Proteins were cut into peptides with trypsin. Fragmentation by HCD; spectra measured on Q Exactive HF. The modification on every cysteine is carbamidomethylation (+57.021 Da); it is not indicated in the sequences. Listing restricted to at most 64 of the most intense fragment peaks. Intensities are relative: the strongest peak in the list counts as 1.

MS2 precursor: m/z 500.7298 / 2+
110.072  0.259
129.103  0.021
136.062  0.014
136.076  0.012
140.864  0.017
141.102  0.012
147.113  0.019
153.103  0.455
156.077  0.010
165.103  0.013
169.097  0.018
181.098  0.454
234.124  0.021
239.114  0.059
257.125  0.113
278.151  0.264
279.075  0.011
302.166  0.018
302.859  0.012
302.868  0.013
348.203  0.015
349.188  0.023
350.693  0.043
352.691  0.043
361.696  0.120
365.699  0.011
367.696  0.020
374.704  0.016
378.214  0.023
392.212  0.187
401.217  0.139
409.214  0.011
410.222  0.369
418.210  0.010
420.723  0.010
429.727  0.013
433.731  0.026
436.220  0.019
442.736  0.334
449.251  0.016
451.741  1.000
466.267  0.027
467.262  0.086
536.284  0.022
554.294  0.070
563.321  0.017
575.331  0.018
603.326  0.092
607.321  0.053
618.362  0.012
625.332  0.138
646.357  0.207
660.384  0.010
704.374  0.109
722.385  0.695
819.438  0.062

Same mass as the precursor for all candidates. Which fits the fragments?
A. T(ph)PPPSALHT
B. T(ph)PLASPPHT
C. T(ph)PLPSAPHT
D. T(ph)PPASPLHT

The answer is D, T(ph)PPASPLHT. In terms of matched b and y ions, the counts are 7 for A, 6 for B, 6 for C and 9 for D.

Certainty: very high
Labelled peaks:
y2: 257.125
y4: 467.262
y5: 554.294
y6: 625.332
y7: 722.385
y7++: 361.696
y8: 819.438
y8++: 410.222
b2: 279.075
y2-H2O: 239.114
y4-H2O: 449.251
y5-H2O: 536.284
y6-H2O: 607.321
y7-H2O: 704.374
y7-H2O++: 352.691
y8-H2O++: 401.217
b2-H3PO4: 181.098
b3-H3PO4: 278.151
b4-H3PO4: 349.188
b5-H3PO4: 436.220
b7-H3PO4: 646.357
b8-H3PO4++: 392.212
p-H3PO4++: 451.741
int(PA-CO): 141.102
int(PA): 169.097
int(PLH): 348.203
int(PASPL): 466.267
int(PPASPL): 563.321
int(PASPLH): 603.326
immonium H: 110.072